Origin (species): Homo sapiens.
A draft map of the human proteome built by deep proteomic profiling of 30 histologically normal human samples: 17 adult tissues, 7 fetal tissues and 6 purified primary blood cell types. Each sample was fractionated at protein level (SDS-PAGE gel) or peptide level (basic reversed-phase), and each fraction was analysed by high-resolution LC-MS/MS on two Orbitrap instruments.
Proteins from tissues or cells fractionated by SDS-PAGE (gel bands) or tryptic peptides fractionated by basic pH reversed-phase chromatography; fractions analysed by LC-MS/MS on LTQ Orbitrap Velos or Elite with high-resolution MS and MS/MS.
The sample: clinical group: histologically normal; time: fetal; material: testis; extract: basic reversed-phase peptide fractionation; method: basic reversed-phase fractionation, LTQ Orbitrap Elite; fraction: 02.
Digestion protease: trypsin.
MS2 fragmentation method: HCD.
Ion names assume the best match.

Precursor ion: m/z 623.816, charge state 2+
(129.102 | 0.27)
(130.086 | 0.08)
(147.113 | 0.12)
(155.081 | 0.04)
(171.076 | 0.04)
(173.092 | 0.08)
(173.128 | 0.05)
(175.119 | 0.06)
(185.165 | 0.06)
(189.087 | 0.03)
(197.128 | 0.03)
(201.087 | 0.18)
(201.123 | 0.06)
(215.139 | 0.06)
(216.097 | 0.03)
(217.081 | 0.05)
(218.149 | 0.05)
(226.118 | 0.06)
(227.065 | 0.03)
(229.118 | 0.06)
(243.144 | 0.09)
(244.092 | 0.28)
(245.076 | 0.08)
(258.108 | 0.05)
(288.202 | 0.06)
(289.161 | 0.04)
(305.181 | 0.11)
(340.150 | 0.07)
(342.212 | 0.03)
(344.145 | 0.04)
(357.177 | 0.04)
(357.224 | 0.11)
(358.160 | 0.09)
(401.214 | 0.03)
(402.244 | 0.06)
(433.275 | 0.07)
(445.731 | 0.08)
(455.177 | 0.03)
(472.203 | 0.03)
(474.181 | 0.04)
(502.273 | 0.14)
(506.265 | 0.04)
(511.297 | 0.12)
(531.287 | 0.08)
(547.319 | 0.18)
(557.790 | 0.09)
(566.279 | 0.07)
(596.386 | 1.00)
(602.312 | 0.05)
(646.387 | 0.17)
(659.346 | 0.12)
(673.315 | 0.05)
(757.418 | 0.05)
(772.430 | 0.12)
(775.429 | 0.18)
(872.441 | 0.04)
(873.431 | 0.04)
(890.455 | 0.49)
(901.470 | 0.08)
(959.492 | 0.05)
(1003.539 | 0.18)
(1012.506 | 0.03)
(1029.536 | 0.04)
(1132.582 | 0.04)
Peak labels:
147.113: y1 +K
218.149: y2 +A
305.181: y3 +S
433.275: y4 +K
547.319: y5 +N
646.387: y6 +V
775.429: y7 +E
890.455: y8 +D
445.731: y8 2+
1003.539: y9 +L
502.273: y9 2+
1132.582: y10 +E
244.092: b2 +[Carbamyl]-AE
357.177: b3 +L
472.203: b4 +D
129.102: y1-H2O
130.086: y1-NH3
201.123: y2-NH3
757.418: y7-H2O
872.441: y8-H2O
873.431: y8-NH3
557.790: y10-H2O 2+
216.097: a2
217.081: internal DE-CO
227.065: internal DE-H2O
229.118: internal LD
243.144: internal NK
245.076: internal DE
340.150: internal ELD-H2O
342.212: internal VNK
344.145: internal DEV
358.160: internal ELD
401.214: internal NKSA
Best match: [Carbamyl]-AELDEVNKSAK
Estimated probability: 99%
Alternative assignments: none
Calculated monoisotopic mass: 1245.6201 Da
Matched intensity: 54%
Source protein: Lamin-B2 (LMNB2, Q03252)
Neutral mass: 1245.617 Da